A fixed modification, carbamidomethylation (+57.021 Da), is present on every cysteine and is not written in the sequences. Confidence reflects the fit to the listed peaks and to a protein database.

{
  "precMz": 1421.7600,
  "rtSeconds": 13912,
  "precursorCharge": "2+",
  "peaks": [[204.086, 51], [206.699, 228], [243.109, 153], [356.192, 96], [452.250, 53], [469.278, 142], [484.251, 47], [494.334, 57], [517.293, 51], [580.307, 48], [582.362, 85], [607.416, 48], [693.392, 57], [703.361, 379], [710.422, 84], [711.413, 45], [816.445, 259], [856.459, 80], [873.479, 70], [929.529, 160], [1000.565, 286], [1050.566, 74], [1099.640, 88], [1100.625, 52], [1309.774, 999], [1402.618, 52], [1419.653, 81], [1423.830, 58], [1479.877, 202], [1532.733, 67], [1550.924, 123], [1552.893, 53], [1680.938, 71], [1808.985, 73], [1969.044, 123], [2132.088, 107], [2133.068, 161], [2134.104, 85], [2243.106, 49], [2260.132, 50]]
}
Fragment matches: 517.293 [y4], 703.361 [y6 +GE], 816.445 [y7 +I], 929.529 [y8 +I], 1000.565 [y9 +A], 1099.640 [y10 +V], 1309.774 [y12 +PL], 1479.877 [y14 +GI], 1550.924 [y15 +A], 1808.985 [y17 +EE], 1969.044 [y18 +C], 2132.088 [y19 +Y], 2260.132 [y20 +Q], 469.278 [b4], 582.362 [b5 +L], 710.422 [b6 +Q], 873.479 [b7 +Y], 1419.653 [b12], 1532.733 [b13 +I], 2243.106 [y20-NH3], 452.250 [b4-NH3], 693.392 [b6-NH3], 856.459 [b7-NH3], 1402.618 [b12-NH3], 243.109 [internal-NQ], 356.192 [internal-LNQ], 484.251 [internal-NQLQ], 494.334 [internal-PLVAI], 607.416 [internal-PLVAII]
Candidate: LLNQLQYCEEAGIPLVAIIGEQELK picked at isotope +1 [90%]
Modifications: only the fixed ones; Molecular formula: C127H209N31O40S; Monoisotopic mass: 2840.4994 Da; Bonds covered: 15 of 24; From protein: Histidine--tRNA ligase, cytoplasmic (HARS1, P12081); Location: 448-472; Protein's organism: Homo sapiens; Neutral mass: 2841.505 Da (M+1 peak); Order not shown by the fragments: L1-Q4, P14-L15, G20-E21, Q22-K25

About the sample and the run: Biological source: Homo sapiens. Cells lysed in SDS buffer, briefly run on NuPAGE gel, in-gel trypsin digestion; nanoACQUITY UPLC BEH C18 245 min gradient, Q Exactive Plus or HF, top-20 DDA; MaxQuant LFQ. The sample: strain: OVISE; material: cultured cells; genotype: ARID1A mutant with tet-inducible wild-type ARID1A; treatment: doxycycline (ARID1A induction); dose: 1 µg/ml; time: 96 h; medium: RPMI 1640 with 10% fetal calf serum. Protease used: trypsin. Fragmentation mode: HCD.